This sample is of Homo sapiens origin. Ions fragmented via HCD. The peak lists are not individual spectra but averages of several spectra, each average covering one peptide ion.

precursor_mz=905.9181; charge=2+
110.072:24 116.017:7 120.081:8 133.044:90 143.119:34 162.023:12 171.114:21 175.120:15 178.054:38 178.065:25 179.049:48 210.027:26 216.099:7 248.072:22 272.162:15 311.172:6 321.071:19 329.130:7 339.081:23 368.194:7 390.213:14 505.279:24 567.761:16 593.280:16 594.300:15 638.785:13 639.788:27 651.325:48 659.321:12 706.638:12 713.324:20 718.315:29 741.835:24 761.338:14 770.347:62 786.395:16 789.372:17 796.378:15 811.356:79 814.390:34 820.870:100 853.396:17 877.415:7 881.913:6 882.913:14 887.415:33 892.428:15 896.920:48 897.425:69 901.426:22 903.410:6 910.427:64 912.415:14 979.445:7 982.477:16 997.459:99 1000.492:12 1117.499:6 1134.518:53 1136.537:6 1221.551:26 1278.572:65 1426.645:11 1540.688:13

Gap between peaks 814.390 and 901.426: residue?
Subtraction gives 87.036, which matches the residue mass of serine (S) (87.032).

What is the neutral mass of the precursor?
That works out to 1809.822 Da: (m/z − 1.00728) × 2.

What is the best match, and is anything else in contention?
GLTGGFGSHSVC[Carbamidomethyl]GGFRAGS
ID confidence: confident, 99%

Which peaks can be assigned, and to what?
110.07 [imm. H], 120.08 [imm. F], 133.04 [imm. C(cam)], 143.12 [a2], 171.11 [b2], 216.10 [y3-H2O], 272.16 [b3], 311.17 [b4-H2O], 368.19 [b5-H2O], 390.21 [y4], 567.76 [y11^2], 594.30 [y6], 639.79 [y13^2], 651.33 [y7], 659.32 [b8-H2O], 713.32 [y14^2], 741.84 [y15^2], 761.34 [y16-H2O^2], 770.35 [y16^2], 786.40 [a9], 789.37 [b16^2], 796.38 [b9-H2O], 811.36 [y8], 814.39 [b9], 820.87 [y17^2], 853.40 [b18^2], 877.42 [y18^2], 896.92 [prec-H2O^2], 897.43 [prec-H2O^2 iso1], 901.43 [b10], 910.43 [y9], 979.45 [y10-H2O], 982.48 [b11-H2O], 997.46 [y10], 1000.49 [b11], 1117.50 [y11-NH3], 1134.52 [y11], 1221.55 [y12], 1278.57 [y13]

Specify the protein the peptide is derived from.
Keratin, type II cuticular Hb3 (KRT83, P78385), residues 45 to 63; it is shared, with other genes numbering 2.

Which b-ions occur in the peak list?
b2, b3, b9, b10, b11, b16 and b18.

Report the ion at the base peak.
m/z 820.870 is identified as y17^2, representing the last 17 residues (TGGFGSHSVCGGFRAGS), charge 2+.